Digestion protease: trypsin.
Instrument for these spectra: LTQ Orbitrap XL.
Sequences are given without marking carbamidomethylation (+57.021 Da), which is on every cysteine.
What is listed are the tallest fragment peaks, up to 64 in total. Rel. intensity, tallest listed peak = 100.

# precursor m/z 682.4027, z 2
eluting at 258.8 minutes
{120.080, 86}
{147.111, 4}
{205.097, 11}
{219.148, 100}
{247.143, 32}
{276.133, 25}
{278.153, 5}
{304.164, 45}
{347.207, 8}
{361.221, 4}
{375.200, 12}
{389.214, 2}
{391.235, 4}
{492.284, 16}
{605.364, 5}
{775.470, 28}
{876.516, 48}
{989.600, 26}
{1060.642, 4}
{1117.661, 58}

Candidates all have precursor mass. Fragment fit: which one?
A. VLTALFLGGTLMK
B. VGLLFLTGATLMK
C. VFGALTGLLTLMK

C, i.e. VFGALTGLLTLMK. How many b and y ions does each candidate match? 4 for A, 4 for B and 13 for C.

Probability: 99%
Assignments:
  147.11 y1
  278.15 y2
  391.24 y3
  492.28 y4
  605.36 y5
  775.47 y7
  876.52 y8
  989.60 y9
  1060.64 y10
  1117.66 y11
  247.14 b2
  304.16 b3
  375.20 b4
  219.15 a2
  347.21 a4
  205.10 internal FG
  276.13 internal FGA
  389.21 internal FGAL
  120.08 immonium F